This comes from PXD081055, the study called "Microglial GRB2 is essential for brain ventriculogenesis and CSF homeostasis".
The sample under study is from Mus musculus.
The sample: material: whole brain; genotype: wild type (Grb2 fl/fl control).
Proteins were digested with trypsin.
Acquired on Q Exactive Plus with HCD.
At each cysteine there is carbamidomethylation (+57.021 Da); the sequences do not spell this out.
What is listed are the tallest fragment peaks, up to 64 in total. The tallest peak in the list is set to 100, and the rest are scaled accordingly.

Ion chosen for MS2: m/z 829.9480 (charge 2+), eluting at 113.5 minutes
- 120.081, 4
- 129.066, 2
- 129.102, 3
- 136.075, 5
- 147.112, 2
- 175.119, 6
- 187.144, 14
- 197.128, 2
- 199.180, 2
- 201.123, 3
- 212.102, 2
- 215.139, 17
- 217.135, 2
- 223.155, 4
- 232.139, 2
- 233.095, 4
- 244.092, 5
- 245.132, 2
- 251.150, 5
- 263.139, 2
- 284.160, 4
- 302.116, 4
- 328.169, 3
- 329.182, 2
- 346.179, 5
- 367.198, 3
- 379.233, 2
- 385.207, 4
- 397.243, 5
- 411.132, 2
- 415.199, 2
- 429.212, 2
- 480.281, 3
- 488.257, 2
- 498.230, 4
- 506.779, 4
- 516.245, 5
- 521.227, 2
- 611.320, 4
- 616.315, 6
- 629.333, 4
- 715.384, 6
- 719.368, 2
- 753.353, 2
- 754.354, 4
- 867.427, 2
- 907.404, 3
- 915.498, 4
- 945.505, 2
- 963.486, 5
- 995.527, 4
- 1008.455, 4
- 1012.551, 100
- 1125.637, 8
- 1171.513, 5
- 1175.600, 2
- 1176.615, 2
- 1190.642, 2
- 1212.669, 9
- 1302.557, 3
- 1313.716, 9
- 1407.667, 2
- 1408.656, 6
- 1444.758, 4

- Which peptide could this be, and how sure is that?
  TLMTSLPSLVQQQGR 99%

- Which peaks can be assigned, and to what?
  175.119 (y1) | 232.139 (y2) | 488.257 (y4) | 616.315 (y5) | 715.384 (y6) | 915.498 (y8) | 1012.551 (y9) | 506.779 (y9²⁺) | 1125.637 (y10) | 1212.669 (y11) | 1313.716 (y12) | 1444.758 (y13) | 215.139 (b2) | 346.179 (b3) | 995.527 (y9-NH3) | 197.128 (b2-H2O) | 328.169 (b3-H2O) | 429.212 (b4-H2O) | 516.245 (b5-H2O) | 629.333 (b6-H2O) | 187.144 (a2) | 201.123 (internal-SL) | 217.135 (internal-LM-CO) | 233.095 (internal-MT) | 245.132 (internal-LM) | 385.207 (internal-SLPS) | 397.243 (internal-PSLV)